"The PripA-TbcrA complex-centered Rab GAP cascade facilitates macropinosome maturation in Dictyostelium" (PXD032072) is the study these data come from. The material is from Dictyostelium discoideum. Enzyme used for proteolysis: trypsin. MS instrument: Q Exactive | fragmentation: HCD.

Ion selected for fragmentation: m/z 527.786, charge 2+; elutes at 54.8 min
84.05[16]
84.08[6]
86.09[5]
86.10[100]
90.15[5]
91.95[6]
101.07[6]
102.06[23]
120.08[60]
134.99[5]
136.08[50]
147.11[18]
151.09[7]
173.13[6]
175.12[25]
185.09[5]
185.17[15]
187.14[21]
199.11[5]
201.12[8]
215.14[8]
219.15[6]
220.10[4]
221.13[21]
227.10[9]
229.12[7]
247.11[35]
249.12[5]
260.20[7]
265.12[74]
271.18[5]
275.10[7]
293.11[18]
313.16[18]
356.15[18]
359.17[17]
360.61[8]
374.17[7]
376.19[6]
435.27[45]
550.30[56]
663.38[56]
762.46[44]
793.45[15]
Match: EYVIDFIR
Confidence: almost certain
Mods: none
Calculated mass: 1053.5495 Da
Matched intensity: 68%
Bond coverage: 5 of 7
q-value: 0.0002
Protein match: ATP citrate synthase (DDB_G0278341, Q54YA2)
Neutral mass: 1053.557 Da
Order not shown by the fragments: E1-Y2, F6-I7
Matched peaks:
84.05[16] "immonium E-H2O"
84.08[6] "?"
86.09[5] "?"
86.10[100] "immonium L/I"
90.15[5] "?"
91.95[6] "?"
101.07[6] "?"
102.06[23] "a(1)"
120.08[60] "immonium F"
134.99[5] "?"
136.08[50] "immonium Y"
147.11[18] "?"
151.09[7] "?"
173.13[6] "?"
175.12[25] "y(1)"
185.09[5] "?"
185.17[15] "?"
187.14[21] "?"
199.11[5] "?"
201.12[8] "int. ID-CO"
215.14[8] "?"
219.15[6] "?"
220.10[4] "?"
221.13[21] "?"
227.10[9] "?"
229.12[7] "int. ID"
247.11[35] "?"
249.12[5] "?"
260.20[7] "?"
265.12[74] "a(2)"
271.18[5] "y(2)-NH3"
275.10[7] "b(2)-H2O"
293.11[18] "b(2)"
313.16[18] "?"
356.15[18] "?"
359.17[17] "?"
360.61[8] "?"
374.17[7] "b(3)-H2O"
376.19[6] "int. IDF"
435.27[45] "y(3)"
550.30[56] "y(4)"
663.38[56] "y(5)"
762.46[44] "y(6)"
793.45[15] "?"